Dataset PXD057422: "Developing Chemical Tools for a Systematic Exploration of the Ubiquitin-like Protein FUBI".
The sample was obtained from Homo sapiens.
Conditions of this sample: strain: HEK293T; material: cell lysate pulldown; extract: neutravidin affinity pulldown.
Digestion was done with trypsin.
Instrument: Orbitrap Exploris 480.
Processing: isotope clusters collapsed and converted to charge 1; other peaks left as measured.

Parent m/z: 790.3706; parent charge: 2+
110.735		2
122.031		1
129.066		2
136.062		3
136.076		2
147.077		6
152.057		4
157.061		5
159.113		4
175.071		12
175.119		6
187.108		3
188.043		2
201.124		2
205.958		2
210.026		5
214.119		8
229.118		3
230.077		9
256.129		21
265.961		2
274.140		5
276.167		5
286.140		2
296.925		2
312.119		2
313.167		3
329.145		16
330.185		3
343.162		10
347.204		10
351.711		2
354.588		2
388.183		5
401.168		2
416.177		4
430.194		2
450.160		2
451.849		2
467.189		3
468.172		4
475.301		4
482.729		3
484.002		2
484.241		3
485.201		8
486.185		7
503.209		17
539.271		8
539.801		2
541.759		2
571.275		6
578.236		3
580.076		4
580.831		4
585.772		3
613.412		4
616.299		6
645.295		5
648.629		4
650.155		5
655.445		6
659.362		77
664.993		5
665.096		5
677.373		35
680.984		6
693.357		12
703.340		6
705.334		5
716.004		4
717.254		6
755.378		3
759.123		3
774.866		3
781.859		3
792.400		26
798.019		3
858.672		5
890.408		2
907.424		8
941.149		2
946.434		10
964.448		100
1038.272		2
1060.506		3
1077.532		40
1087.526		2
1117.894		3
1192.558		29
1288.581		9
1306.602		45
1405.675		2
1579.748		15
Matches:
- SSVNDIGDDW[+15.9949]KATR 0.90
Modifications: oxidation on W10
Error: -0.5 ppm
Matched intensity: 76%
Protein: Avidin (AVD, P02701)
Position in protein: 125-138
Order not fixed by the main ion series: none
Peak identities: y_1 (175.12) | y_2 (276.17) | y_3 (347.20) | y_4 (475.30) | y_5 (677.37) | y_6 (792.40) | y_7 (907.42) | y_8 (964.45) | y_8(2+) (482.73) | y_9 (1077.53) | y_9(2+) (539.27) | y_10 (1192.56) | y_11 (1306.60) | y_12 (1405.68) | y_12(2+) (703.34) | b_2 (175.07) | b_3 (274.14) | b_4 (388.18) | b_5 (503.21) | b_6 (616.30) | y_5-H2O (659.36) | y_7-NH3 (890.41) | y_8-H2O (946.43) | y_9-NH3 (1060.51) | y_11-H2O (1288.58) | y_11-NH3(2+) (645.30) | b_2-H2O (157.06) | b_3-H2O (256.13) | b_5-H2O (485.20) | b_5-NH3 (486.19) | a_2 (147.08) | parent-NH3(2+) (781.86) | internal SV-CO (159.11) | internal SV (187.11) | internal DI-CO (201.12) | internal VN (214.12) | internal DI (229.12) | internal ND (230.08) | internal DIG (286.14) | internal VND (329.15) | internal NDI (343.16) | internal DIGD (401.17) | internal SVND (416.18)